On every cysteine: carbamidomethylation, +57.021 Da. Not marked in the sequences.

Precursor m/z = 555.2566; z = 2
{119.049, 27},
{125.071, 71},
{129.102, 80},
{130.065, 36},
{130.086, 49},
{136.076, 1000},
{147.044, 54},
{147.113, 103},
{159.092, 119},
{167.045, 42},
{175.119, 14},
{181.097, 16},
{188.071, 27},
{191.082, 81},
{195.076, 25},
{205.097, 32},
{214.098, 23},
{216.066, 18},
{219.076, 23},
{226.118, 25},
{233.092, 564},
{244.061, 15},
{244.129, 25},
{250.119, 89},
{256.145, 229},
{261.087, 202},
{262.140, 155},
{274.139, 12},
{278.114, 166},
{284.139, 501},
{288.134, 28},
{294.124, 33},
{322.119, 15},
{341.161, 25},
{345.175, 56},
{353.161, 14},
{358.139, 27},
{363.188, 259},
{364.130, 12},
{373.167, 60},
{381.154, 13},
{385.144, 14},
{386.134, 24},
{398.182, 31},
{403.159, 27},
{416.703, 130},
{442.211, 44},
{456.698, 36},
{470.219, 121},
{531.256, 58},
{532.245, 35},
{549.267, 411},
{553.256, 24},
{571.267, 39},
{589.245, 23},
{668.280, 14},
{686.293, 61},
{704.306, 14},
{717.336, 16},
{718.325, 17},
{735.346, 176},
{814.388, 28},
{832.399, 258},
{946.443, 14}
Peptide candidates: {"YNPWWTDK": "confident"}
Modifications: none
Mass error: +0.8 ppm
Intensity explained: 77%
Measured neutral mass: 1108.499 Da
Annotated peaks: 136.076 (immonium Y), 284.139 (int. PW), 549.267 (y4), 363.188 (y3), 832.399 (y6), 256.145 (int. PW-CO), 261.087 (b2-NH3), 735.346 (y5), 278.114 (b2), 262.140 (y2), 416.703 (y6²⁺), 470.219 (int. PWW), 159.092 (immonium W), 147.113 (y1), 250.119 (a2), 129.102 (y1-H2O), 686.293 (int. PWWTD), 373.167 (int. WW), 531.256 (y4-H2O), 345.175 (y3-H2O), 130.086 (y1-NH3), 571.267 (int. PWWT), 532.245 (y4-NH3), 398.182 (int. NPW), 288.134 (int. WT), 814.388 (y6-H2O), 403.159 (int. WTD), 358.139 (b3-NH3), 244.129 (y2-H2O), 589.245 (int. WWTD), 718.325 (y5-NH3), 717.336 (y5-H2O), 946.443 (y7)

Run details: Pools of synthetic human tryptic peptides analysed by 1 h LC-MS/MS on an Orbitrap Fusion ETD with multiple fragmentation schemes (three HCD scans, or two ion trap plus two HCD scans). The sample: run type: standard. The experiment used HCD for fragmentation. Material: synthetic peptides.